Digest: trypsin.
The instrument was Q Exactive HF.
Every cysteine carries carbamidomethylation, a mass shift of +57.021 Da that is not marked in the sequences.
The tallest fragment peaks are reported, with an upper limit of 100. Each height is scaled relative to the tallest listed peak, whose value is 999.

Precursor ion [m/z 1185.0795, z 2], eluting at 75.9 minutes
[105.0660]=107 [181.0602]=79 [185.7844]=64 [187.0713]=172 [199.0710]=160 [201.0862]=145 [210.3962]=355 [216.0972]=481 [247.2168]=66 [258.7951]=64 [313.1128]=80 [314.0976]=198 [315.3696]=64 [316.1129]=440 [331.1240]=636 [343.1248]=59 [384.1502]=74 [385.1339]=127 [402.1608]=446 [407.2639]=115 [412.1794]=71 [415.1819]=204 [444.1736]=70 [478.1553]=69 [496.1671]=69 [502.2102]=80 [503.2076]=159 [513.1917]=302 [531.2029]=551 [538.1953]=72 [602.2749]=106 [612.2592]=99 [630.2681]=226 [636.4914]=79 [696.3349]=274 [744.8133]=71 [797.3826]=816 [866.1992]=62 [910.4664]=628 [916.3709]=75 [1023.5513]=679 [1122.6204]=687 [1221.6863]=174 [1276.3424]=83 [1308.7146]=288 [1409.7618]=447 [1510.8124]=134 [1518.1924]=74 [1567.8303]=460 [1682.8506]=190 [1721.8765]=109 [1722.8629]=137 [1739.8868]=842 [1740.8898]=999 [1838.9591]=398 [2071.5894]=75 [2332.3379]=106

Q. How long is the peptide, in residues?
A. The peptide is 22 residues long.

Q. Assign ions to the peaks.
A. 407.26 -> y3 | 696.33 -> y5 | 797.38 -> y6 | 910.47 -> y7 | 1023.55 -> y8 | 1122.62 -> y9 | 1221.69 -> y10 | 1308.71 -> y11 | 1409.76 -> y12 | 1510.81 -> y13 | 1567.83 -> y14 | 1682.85 -> y15 | 1739.89 -> y16 | 1838.96 -> y17 | 216.10 -> b2 | 331.12 -> b3 | 402.16 -> b4 | 531.20 -> b5 | 630.27 -> b6 | 1721.88 -> y16-H2O | 1722.86 -> y16-NH3 | 199.07 -> b2-NH3 | 313.11 -> b3-H2O | 314.10 -> b3-NH3 | 384.15 -> b4-H2O | 385.13 -> b4-NH3 | 513.19 -> b5-H2O | 612.26 -> b6-H2O | 503.21 -> a5 | 602.27 -> a6 | 187.07 -> internal-DA | 201.09 -> internal-AE | 316.11 -> internal-DAE | 415.18 -> internal-DAEV | 444.17 -> internal-QDAE | 538.20 -> internal-TCEF | 1740.89 -> y16 isotope

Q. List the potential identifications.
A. SQDAEVGDGTTSVVLLTCEFLK - 99%